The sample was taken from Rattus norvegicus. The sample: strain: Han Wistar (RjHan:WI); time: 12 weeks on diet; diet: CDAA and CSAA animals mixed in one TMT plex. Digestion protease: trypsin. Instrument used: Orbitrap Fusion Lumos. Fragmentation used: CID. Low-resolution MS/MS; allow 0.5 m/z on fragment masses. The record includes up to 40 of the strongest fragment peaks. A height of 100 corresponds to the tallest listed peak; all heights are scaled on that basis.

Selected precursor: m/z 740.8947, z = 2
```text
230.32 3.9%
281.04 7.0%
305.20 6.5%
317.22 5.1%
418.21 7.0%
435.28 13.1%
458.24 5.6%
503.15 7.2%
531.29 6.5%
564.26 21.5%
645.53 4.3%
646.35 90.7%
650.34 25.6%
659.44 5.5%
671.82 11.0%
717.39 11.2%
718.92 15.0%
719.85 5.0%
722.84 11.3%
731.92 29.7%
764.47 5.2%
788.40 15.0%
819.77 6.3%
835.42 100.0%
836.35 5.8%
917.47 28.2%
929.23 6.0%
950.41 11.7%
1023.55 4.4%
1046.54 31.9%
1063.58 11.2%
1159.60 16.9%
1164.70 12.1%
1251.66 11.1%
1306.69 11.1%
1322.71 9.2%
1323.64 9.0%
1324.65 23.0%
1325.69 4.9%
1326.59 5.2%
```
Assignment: (tmt)-STLDAAEEIFR
Confidence: near certain
Mods: a TMT 6/10/11-plex tag on the N-terminus
Calculated mass: 1479.7772 Da
Error: -1.6 ppm
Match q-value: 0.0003
Observed mass: 1479.775 Da
Peptide ends: one end was not made by the enzyme
Order not shown by the fragments: none
Peak annotations: 435.28 = y_3, 564.26 = y_4, 764.47 = y_6, 835.42 = y_7, 950.41 = y_8, 1063.58 = y_9, 1164.70 = y_10, 317.22 = b_1, 531.29 = b_3, 646.35 = b_4, 717.39 = b_5, 788.40 = b_6, 917.47 = b_7, 1046.54 = b_8, 1159.60 = b_9, 1306.69 = b_10, 305.20 = y_2-NH3, 731.92 = parent-H2O++, 836.35 = y_7 isotope